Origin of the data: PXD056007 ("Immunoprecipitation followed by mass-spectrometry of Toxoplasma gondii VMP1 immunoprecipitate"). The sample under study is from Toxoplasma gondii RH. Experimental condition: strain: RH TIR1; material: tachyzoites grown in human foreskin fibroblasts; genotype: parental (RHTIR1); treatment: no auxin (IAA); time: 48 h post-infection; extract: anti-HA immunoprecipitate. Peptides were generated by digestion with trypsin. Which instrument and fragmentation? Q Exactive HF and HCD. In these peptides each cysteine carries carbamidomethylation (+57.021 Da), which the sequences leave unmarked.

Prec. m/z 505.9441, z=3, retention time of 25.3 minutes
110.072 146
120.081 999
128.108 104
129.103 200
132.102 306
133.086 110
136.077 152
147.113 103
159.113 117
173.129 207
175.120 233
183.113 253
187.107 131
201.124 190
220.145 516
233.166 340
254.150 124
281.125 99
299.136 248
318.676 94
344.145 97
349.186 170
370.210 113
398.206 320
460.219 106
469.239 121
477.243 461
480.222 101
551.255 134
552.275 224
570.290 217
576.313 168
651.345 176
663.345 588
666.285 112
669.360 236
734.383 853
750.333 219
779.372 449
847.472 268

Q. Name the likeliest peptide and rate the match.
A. VTAPSNVLASVQSSR
Estimated probability: 99%
Other possibilities: nothing close

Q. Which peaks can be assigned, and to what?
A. int. SV-CO 159.11; a2 173.13; y1 175.12; b2-H2O 183.11; int. SV 187.11; b2 201.12; b3-H2O 254.15; int. PSN-H2O 281.13; int. PSN 299.14; y3 349.19; int. PSNV 398.21; y4-NH3 460.22; y4 477.24; b6-H2O 552.28; b6 570.29; y5 576.31; b7-H2O 651.35; y6 663.35; b7 669.36; y7 734.38; y8 847.47

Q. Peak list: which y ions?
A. y1, y3, y4, y5, y6, y7 and y8.